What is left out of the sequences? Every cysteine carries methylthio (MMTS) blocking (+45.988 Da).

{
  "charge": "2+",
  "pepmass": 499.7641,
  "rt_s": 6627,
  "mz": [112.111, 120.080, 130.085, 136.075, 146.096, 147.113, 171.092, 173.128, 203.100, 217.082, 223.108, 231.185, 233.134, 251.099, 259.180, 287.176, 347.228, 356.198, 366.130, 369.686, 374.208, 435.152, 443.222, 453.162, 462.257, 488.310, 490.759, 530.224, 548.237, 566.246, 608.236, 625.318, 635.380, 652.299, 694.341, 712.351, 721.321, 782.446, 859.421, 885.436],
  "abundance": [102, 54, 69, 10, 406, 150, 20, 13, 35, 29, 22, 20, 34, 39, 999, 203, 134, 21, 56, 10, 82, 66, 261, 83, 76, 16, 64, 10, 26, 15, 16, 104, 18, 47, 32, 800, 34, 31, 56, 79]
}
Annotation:
112.111  a1
120.080  imm. F
130.085  y1-NH3
136.075  imm. Y
147.113  y1
259.180  a2
287.176  b2
347.228  y3
356.198  b3-H2O
366.130  int. SYD
374.208  b3
453.162  int. SYDS
462.257  y4
490.759  precursor-H2O^2
625.318  y5
652.299  b5
694.341  y6-H2O
712.351  y6
721.321  b6-H2O
859.421  y7
Candidate: (+26)-LFSYDSLK
Chance of being right: 60%
Runners-up: other, 40%
Measured neutral mass: 997.514 Da

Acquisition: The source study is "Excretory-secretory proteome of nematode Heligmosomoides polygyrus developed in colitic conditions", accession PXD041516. The origin of the sample is Heligmosomoides polygyrus bakeri. Protease used: trypsin. What were the spectra measured on? LTQ Orbitrap Elite.